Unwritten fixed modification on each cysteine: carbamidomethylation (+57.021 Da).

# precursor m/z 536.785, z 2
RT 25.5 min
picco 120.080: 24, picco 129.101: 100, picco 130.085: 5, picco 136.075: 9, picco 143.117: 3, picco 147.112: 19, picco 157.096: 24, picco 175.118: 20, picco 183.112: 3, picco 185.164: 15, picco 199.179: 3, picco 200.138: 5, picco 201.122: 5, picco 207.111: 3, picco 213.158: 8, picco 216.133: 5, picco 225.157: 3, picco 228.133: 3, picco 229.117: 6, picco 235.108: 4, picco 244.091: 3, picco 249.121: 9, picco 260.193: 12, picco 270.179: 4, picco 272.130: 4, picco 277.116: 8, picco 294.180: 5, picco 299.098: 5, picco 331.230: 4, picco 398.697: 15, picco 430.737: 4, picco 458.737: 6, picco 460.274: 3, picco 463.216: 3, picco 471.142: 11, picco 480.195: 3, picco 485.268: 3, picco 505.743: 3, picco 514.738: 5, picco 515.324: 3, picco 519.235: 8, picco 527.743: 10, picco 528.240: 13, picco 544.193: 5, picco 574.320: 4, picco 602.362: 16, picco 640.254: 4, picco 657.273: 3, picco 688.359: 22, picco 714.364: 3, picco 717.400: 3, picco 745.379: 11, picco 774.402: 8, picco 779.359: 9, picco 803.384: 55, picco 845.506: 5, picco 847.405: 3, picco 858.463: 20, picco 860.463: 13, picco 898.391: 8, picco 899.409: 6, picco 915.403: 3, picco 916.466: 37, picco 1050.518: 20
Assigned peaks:
y1 147.112
y2 260.193
y3 331.230
y4 460.274
y5 574.320
y6 688.359
y7 803.384
y8 916.466
y8²⁺ 458.737
b2 157.096
b3 270.179
y1-NH3 130.085
a2 129.101
internal VL-CO 185.164
internal LD-CO 201.122
internal VL 213.158
internal LD 229.117
internal NE 244.091
Best hit: GVLDNNEALK [high]
Molecular formula: C45H77N13O17
Calculated monoisotopic mass: 1071.5560 Da
Bonds covered: 8 of 9
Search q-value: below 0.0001
Protein match: Isocitrate dehydrogenase [NADP] (idh-2, O17643)
Residues: 366-375
Species: Caenorhabditis elegans
Observed mass: 1071.555 Da

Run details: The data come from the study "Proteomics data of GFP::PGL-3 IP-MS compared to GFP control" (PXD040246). Sample organism: Caenorhabditis elegans. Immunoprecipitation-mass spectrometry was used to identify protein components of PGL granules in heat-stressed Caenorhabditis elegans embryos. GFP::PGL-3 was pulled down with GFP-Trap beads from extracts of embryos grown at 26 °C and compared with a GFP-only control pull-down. Experimental condition: material: embryos; treatment: heat stress (26 °C); extract: GFP-Trap immunoprecipitation. Protein digestion was performed with trypsin. Mass spectrometer Orbitrap Exploris 480, fragmentation HCD.